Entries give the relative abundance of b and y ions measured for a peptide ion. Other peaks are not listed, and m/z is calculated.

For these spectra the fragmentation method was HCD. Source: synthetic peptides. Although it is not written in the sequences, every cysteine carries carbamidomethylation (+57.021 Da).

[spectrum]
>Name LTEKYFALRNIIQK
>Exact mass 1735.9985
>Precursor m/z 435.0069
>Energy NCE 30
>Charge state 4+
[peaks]
147.113:400 [y1]
215.139:120 [b2]
275.171:220 [y2]
386.245:40 [y6^2]
388.255:80 [y3]
442.787:140 [y7^2]
465.282:180 [y11^3]
472.277:20 [b4]
478.306:400 [y8^2]
508.296:80 [y12^3]
530.972:10 [b13^3]
541.979:1000 [y13^3]
551.840:440 [y9^2]
615.382:30 [y5]
618.840:270 [b10^2]
633.372:830 [y10^2]
635.340:40 [b5]
675.382:120 [b11^2]
697.419:600 [y11^2]
761.941:70 [y12^2]
771.484:30 [y6]
884.568:20 [y7]
955.605:40 [y8]
1102.673:30 [y9]
1236.674:20 [b10]
1265.736:20 [y10]

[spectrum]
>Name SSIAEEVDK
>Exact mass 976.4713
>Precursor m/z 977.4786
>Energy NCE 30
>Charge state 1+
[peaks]
147.113:250 [y1]
262.140:600 [y2]
288.155:590 [b3]
359.193:620 [b4]
361.208:890 [y3]
488.235:610 [b5]
490.251:1000 [y4]
617.278:770 [b6]
619.293:730 [y5]
690.330:740 [y6]
716.346:260 [b7]
803.415:200 [y7]
831.373:120 [b8]
890.447:60 [y8]

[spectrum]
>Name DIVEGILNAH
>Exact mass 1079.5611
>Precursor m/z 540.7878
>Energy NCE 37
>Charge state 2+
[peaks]
156.077:880 [y1]
227.114:310 [y2]
229.118:1000 [b2]
328.187:100 [b3]
341.157:340 [y3]
454.241:330 [y4]
457.229:20 [b4]
514.251:10 [b5]
567.325:60 [y5]
624.346:360 [y6]
753.389:190 [y7]
852.457:130 [y8]